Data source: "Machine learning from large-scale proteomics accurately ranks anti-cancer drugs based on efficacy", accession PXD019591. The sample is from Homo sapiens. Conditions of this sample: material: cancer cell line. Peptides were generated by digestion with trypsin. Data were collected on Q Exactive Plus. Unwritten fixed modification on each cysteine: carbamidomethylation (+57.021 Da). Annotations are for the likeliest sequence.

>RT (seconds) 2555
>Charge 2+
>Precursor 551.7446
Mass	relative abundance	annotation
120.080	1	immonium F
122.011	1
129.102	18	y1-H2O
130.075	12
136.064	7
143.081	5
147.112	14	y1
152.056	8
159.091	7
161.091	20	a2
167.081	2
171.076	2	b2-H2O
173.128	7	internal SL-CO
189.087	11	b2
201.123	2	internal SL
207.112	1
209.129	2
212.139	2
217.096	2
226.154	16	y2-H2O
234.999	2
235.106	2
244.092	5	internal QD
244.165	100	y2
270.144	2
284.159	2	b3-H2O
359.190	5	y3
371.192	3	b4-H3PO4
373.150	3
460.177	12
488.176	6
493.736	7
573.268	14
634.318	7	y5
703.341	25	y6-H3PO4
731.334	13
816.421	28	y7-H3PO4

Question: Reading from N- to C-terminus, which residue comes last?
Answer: Lysine, K.

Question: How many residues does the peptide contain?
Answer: Residue count: 9.

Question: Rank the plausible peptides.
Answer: TSLS(+79.97)FQDPK
Chance of being right: 99%

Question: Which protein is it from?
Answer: Nestin (NES, P48681), residues 322 to 330.

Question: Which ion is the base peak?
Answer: m/z 244.165 is identified as y2, representing the last 2 residues (PK), charge 1+.

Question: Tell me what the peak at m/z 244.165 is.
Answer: m/z 244.165 is assigned as y2, that is, the last 2 residues (PK), charge 1+.

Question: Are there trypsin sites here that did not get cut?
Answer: None were missed.